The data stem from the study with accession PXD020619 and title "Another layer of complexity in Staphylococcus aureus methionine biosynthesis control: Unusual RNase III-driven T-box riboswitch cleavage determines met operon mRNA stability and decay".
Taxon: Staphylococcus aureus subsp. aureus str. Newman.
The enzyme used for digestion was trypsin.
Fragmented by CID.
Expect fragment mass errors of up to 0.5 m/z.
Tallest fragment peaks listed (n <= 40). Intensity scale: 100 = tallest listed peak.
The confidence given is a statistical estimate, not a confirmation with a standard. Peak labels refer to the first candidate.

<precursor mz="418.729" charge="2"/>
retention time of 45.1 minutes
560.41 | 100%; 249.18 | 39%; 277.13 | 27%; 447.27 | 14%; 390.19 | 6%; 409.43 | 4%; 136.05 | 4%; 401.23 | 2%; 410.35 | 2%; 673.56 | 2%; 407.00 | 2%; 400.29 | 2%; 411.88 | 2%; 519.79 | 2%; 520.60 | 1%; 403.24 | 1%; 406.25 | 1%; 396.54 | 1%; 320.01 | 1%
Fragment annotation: 249.18 (a2), 277.13 (b2), 447.27 (y4 or b4), 560.41 (y5)
What it could be:
1) YILGQDK, 99%
Modified residues: none
Theoretical neutral mass: 835.4440 Da
From protein: Uncharacterized protein (NWMN_0347, A0A0H3K6W6)
Protein positions: 200-206
Taxon: Staphylococcus aureus
Observed mass: 835.443 Da